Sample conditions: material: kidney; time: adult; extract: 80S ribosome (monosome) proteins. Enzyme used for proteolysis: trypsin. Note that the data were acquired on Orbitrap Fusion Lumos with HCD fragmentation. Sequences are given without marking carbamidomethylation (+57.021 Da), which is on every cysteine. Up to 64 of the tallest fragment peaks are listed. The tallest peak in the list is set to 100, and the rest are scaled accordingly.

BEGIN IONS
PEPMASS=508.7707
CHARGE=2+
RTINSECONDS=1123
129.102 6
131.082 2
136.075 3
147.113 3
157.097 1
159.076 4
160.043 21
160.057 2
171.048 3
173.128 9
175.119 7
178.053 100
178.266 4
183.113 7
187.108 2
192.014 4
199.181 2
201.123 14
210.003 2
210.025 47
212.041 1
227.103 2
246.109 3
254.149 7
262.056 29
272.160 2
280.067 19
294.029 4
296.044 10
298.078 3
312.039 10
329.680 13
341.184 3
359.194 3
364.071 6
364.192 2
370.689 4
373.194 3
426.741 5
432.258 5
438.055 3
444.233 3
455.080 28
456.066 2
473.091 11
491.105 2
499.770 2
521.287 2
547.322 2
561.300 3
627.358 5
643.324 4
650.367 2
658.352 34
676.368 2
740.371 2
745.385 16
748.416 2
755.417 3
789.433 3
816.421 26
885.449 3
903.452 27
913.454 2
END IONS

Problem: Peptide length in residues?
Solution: Peptide length = 10 residues.

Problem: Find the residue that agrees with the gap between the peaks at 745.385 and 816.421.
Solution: The gap equals 71.036 and corresponds to alanine (A), which has a residue mass of 71.037.

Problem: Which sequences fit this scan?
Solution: ISASPEASVR - 99%

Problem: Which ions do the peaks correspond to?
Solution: 175.12 = y1, 432.26 = y4, 561.30 = y5, 658.35 = y6, 329.68 = y6++, 745.39 = y7, 373.19 = y7++, 816.42 = y8, 903.45 = y9, 201.12 = b2, 272.16 = b3, 359.19 = b4, 364.19 = y7-H2O++, 885.45 = y9-H2O, 183.11 = b2-H2O, 254.15 = b3-H2O, 341.18 = b4-H2O, 173.13 = a2, 499.77 = p-H2O++, 246.11 = internal-SAS

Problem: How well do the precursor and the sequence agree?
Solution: -2.9 ppm, based on a calculated m/z of 508.7722.